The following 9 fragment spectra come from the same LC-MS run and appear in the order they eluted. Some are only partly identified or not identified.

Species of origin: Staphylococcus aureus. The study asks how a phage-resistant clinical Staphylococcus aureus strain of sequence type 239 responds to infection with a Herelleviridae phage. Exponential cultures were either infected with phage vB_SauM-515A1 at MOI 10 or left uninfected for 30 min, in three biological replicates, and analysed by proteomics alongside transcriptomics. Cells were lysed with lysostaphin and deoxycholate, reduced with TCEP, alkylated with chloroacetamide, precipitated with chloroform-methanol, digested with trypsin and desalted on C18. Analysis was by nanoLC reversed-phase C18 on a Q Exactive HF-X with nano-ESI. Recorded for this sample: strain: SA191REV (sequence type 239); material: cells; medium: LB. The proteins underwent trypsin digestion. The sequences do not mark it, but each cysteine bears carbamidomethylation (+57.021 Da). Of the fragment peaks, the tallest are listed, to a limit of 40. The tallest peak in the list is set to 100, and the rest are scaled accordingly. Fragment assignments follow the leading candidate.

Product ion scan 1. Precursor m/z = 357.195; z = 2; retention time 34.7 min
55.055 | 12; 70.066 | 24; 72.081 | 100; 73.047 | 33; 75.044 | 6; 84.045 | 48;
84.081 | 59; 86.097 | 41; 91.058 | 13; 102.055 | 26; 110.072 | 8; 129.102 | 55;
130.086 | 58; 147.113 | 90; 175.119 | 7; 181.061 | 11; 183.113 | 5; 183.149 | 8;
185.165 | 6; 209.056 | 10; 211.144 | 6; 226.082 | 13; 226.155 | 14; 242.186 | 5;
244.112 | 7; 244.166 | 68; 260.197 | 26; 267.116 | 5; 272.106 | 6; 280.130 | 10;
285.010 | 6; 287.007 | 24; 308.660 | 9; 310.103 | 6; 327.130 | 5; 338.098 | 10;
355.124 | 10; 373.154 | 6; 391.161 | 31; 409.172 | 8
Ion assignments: no assignments
Proposed sequence: no peptide assigned

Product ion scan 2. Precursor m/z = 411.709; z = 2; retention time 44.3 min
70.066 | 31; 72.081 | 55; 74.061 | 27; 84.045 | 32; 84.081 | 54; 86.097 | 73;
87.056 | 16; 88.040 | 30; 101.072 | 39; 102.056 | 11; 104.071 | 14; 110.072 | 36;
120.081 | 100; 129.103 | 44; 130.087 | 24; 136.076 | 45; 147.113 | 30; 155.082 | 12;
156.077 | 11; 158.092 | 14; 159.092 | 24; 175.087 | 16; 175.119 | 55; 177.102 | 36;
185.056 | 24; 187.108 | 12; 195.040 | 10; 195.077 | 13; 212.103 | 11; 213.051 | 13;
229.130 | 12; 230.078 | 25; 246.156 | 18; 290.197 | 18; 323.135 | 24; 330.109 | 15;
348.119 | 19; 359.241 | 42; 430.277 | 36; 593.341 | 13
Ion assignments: 175.119 y1 +R, 246.156 y2 +A, 359.241 y3 +L, 430.277 y4 +A, 593.341 y5 +Y, 230.078 b2 +DN, 158.092 y1-NH3, 229.130 y2-NH3, 213.051 b2-NH3, 88.040 a1, 86.097 immonium L/I, 87.056 immonium N, 136.076 immonium Y
Proposed sequence: DNYALAR (prob. 95%)
Calculated mass: 821.4032 Da | Bond coverage: 5 of 6 | Order taken from the database: D1-N2

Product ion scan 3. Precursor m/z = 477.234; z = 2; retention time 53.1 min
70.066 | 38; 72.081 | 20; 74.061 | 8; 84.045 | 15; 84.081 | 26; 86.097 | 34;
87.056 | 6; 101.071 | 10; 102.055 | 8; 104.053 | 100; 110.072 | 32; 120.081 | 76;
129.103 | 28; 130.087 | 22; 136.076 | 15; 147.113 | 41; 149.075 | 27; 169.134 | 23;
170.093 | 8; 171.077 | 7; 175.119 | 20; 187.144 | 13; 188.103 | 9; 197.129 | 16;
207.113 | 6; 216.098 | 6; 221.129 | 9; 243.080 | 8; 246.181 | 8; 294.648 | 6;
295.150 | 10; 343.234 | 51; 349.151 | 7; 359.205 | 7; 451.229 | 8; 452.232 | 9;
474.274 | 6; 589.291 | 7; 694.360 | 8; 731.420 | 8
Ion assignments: 147.113 y1 +K, 246.181 y2 +V, 343.234 y3 +P, 474.274 y4 +M, 694.360 y6 +GY, 129.103 y1-H2O, 130.087 y1-NH3, 243.080 b2-NH3, 169.134 PV-CO internal, 197.129 PV internal, 349.151 QGY internal, 70.066 immonium P, 72.081 immonium V, 84.045 immonium Q-NH3, 84.081 immonium K-NH3, 101.071 immonium Q, 104.053 immonium M, 136.076 immonium Y
Proposed sequence: MQGYMPVK (prob. 90%)
Calculated mass: 952.4510 Da | Bond coverage: 5 of 7 | Order taken from the database: M1-Q2, G3-Y4

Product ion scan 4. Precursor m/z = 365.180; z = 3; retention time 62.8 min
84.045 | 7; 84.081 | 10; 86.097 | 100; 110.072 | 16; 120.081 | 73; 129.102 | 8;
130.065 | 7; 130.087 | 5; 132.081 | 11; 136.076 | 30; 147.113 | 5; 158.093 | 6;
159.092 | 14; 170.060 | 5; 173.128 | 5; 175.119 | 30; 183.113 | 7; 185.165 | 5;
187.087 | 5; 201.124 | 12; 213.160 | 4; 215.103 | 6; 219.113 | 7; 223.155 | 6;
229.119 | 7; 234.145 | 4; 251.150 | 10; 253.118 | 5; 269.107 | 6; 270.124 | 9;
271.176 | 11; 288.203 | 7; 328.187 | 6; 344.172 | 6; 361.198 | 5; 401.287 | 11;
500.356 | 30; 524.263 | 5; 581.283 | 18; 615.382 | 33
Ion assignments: no assignments
Proposed sequence: unassigned

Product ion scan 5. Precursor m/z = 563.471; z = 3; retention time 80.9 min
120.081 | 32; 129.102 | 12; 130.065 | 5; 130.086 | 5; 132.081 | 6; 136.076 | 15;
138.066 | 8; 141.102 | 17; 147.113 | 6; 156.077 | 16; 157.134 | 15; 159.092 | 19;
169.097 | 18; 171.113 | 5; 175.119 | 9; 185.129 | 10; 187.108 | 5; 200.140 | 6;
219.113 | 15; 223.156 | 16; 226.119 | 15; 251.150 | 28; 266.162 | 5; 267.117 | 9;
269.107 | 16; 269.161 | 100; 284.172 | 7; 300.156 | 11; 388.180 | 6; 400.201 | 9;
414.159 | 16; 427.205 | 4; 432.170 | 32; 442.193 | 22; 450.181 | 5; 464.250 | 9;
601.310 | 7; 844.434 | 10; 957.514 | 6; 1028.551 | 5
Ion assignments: no assignments
Proposed sequence: unknown

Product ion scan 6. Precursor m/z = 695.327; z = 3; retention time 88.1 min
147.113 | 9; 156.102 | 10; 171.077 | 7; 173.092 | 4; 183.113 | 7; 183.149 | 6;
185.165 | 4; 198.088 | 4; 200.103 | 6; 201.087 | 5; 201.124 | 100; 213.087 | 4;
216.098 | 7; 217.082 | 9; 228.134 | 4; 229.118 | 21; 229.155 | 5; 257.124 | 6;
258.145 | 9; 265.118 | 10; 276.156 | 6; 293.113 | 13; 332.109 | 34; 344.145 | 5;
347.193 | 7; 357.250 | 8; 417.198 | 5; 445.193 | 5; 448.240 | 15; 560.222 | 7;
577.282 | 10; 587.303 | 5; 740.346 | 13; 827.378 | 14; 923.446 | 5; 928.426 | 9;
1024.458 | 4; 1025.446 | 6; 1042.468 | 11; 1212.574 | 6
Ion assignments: 147.113 y1 +K, 276.156 y2 +E, 347.193 y3 +A, 448.240 y4 +T, 577.282 y5 +E, 740.346 y6 +Y, 827.378 y7 +S, 928.426 y8 +T, 1042.468 y9 +N, 1212.574 y11 +GL, 229.118 b2 +DI, 445.193 b4 +TD, 560.222 b5 +D, 258.145 y2-H2O, 1024.458 y9-H2O, 1025.446 y9-NH3, 201.124 a2, 417.198 a4, 173.092 TA internal, 198.088 NT-H2O internal, 200.103 AQ internal, 201.087 AE internal, 216.098 NT internal, 217.082 TD internal, 228.134 LN internal, 257.124 AQG internal, 265.118 YE-CO internal, 293.113 YE internal, 332.109 TDD internal, 344.145 DDI internal
Proposed sequence: DITDDIAQGLNTSYETAEK (prob. 99%)
Calculated mass: 2082.9593 Da | Bond coverage: 13 of 18 | Protein: Cell division protein FtsA (ftsA, P63764) | Order taken from the database: D1-I2, T3-D4, I6-Q8, G9-L10

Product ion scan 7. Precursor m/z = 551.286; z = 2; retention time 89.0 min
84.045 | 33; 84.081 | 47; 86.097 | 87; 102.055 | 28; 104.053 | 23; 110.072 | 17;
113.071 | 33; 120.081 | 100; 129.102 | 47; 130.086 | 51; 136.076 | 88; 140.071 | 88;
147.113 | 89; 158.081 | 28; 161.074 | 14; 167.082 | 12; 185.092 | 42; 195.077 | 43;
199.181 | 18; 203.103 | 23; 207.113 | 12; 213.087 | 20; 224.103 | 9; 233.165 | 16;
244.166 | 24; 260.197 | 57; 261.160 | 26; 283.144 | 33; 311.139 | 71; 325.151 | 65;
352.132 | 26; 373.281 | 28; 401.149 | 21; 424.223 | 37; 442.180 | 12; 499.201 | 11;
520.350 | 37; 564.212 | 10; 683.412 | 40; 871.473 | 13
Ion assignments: no assignments
Proposed sequence: unidentified

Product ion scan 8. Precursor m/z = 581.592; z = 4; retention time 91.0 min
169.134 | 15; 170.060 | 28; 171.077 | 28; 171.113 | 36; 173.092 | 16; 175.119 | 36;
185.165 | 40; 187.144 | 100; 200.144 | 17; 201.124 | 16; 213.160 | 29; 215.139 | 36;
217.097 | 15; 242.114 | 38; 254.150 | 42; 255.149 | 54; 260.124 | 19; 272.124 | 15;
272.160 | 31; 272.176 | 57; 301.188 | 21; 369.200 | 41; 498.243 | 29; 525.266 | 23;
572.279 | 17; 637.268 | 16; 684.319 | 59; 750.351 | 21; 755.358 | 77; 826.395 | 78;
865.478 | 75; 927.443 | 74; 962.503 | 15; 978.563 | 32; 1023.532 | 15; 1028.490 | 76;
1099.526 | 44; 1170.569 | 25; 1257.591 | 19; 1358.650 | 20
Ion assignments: no assignments
Proposed sequence: no peptide assigned
A peptide near this m/z would explain some peaks: GITITSAATTAAWEGHR, 3+, precursor 581.63. Ions: 171.113 b2, 175.119 y1, 272.160 b3, 369.200 y3, 498.243 y4, 684.319 y5, 755.358 y6, 826.395 y7, 927.443 y8, 1028.490 y9, 1099.526 y10, 1170.569 y11, 1257.591 y12, 1358.650 y13

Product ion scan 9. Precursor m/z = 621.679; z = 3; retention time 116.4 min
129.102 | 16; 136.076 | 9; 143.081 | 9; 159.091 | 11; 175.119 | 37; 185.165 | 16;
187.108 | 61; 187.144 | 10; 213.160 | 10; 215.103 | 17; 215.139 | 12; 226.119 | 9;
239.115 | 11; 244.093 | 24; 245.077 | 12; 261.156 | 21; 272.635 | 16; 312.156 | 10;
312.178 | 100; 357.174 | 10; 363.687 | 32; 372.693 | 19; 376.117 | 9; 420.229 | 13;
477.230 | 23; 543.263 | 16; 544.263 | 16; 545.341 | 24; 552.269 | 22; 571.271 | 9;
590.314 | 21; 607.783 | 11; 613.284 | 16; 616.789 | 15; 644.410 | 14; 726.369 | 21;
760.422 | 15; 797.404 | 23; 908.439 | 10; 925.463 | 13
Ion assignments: no assignments
Proposed sequence: unknown
A peptide near this m/z would explain some peaks: HTAPHVTLMDEIDVQALWDHR, 4+, precursor 621.81. Ions: 175.119 y1, 239.115 b2, 312.178 y2, 544.263 b5, 613.284 y4, 726.369 y5, 797.404 y6, 925.463 y7